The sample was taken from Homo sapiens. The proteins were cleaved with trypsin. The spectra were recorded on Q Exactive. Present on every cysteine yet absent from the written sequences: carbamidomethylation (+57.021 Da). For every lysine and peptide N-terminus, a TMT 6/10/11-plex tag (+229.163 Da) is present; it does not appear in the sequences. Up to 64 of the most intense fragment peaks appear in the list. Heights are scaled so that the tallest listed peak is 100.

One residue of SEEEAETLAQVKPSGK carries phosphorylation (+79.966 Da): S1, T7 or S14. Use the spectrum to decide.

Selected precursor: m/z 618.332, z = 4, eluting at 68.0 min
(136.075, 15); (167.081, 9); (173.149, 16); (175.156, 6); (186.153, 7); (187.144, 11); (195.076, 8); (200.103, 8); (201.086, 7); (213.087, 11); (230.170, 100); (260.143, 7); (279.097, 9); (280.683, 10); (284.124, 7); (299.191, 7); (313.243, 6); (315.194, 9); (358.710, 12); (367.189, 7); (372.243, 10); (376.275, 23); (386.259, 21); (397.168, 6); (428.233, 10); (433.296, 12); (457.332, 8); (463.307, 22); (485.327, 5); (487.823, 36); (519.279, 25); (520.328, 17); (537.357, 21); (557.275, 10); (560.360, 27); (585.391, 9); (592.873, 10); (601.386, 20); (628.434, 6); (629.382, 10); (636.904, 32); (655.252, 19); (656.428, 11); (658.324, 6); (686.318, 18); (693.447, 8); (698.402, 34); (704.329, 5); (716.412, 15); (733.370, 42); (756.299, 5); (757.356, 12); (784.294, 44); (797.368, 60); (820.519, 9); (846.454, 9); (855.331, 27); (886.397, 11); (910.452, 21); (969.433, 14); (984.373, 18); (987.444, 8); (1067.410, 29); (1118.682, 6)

When tested against b3 at 655.252, b4 at 784.294 and b5 at 855.331, the placement at S1 holds and the placement at T7 does not. The ion evidence from y5^2+ at 487.823, y8^2+ at 636.904 and b4 at 784.294 matches a modified S1 and not a modification on S14. The site turns out to be S1: S[Phospho]EEEAETLAQVKPSGK.

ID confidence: 0.99
What each peak is: cleaved tag = 230.17; y1 = 376.28; b1 = 397.17; b2-98 = 428.23; y2 = 433.30; y5^2+ = 487.82; y3 = 520.33; y6^2+ = 537.36; b3-98 = 557.28; internal-QVK = 585.39; y7-17^2+ = 592.87; y7^2+ = 601.39; y8^2+ = 636.90; b3 = 655.25; internal-AQVK = 656.43; b4-98 = 686.32; y9^2+ = 693.45; a4 = 756.30; b5-98 = 757.36; b4 = 784.29; b5 = 855.33; b6-98 = 886.40; b6 = 984.37; b7-98 = 987.44; b7-18 = 1067.41